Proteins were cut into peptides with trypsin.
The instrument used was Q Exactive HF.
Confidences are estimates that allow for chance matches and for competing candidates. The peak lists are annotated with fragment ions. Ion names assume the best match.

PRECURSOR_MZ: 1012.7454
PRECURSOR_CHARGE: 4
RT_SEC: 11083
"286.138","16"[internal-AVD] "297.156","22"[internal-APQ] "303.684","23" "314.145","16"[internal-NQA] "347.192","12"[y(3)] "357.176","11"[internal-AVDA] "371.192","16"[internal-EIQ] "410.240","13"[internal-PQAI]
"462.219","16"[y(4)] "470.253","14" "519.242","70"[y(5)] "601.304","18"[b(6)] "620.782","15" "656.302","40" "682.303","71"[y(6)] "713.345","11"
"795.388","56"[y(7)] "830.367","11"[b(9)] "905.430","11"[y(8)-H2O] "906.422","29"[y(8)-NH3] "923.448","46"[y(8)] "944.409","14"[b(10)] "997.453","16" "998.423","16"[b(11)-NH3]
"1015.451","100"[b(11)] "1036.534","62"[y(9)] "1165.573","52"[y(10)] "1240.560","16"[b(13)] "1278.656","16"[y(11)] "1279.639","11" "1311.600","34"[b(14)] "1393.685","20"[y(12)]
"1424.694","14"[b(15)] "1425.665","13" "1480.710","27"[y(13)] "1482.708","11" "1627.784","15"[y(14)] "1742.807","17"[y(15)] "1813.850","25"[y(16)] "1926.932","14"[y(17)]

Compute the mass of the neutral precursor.
That works out to 4046.952 Da: (m/z − 1.00728) × 4.

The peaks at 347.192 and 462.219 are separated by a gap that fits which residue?
Delta = 115.027; match: aspartate (D) (residue mass 115.027).

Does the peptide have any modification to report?
Modifications to report: none.

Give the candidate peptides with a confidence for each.
- IAVDAMGGDNAPQAIVEGVNQALADFSDIEIQLYGDEAK [99%]

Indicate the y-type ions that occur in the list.
y3, y4, y5, y6, y7, y8, y9, y10, y11, y12, y13, y14, y15, y16 and y17.

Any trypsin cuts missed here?
Count: 0.

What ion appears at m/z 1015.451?
m/z 1015.451 is identified as b(11), representing the first 11 residues (IAVDAMGGDNA), charge 1+.